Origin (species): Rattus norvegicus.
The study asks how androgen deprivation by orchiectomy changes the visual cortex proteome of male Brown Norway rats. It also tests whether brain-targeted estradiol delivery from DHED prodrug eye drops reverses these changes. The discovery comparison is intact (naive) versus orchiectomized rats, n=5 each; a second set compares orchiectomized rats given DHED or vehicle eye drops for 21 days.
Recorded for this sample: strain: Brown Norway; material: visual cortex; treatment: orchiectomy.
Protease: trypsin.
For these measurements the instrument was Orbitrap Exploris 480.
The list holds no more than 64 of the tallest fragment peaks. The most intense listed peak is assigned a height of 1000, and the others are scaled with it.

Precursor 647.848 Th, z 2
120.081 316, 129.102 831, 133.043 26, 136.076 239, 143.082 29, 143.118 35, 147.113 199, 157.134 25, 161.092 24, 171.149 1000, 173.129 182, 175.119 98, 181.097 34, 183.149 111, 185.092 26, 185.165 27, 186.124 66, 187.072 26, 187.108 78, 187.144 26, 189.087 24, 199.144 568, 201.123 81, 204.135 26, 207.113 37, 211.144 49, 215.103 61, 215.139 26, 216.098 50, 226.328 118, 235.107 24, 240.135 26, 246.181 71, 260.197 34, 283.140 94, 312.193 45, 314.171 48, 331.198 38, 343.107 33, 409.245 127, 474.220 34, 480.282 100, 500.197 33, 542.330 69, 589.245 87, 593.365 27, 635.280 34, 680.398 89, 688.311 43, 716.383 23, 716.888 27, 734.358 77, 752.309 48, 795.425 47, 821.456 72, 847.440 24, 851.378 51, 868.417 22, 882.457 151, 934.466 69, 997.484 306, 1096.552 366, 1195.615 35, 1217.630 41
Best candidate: VVVDSDSLAYVK
Assignment confidence: 99%
Modifications: none
Elemental formula: C58H95N13O20
Theoretical neutral mass: 1293.6816 Da
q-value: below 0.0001
Source protein: Iron-sulfur cluster assembly 2 homolog, mitochondrial (Isca2, A6JDY3)
Residues: 106-117
Taxon: Rattus norvegicus
Peak annotations: 171.149: a2, 129.102: y1-H2O, 199.144: b2, 1096.552: y10, 997.484: y9, 136.076: immonium Y, 147.113: y1, 173.129: int. SL-CO, 882.457: y8, 409.245: y3, 480.282: y4, 680.398: y6, 201.123: int. SL, 187.108: int. VD-CO, 246.181: y2, 215.103: int. VD, 314.171: int. VVD, 795.425: y7, 207.113: int. AY-CO, 1195.615: y11, 593.365: y5, 235.107: int. AY